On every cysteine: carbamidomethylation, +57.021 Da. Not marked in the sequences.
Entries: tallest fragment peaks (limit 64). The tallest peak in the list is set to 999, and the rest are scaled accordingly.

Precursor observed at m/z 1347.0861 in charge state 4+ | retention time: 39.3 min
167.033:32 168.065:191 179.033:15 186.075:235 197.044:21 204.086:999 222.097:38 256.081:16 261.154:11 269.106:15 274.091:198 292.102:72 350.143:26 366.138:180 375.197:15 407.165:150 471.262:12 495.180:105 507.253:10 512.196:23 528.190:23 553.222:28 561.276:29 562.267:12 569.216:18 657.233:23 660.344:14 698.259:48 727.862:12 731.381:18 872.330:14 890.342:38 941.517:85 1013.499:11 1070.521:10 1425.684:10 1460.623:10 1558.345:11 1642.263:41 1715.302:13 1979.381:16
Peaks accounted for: none
Proposed peptide: unidentified
Measured neutral mass: 5384.315 Da

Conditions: Digestion protease: trypsin. Fragmented by HCD.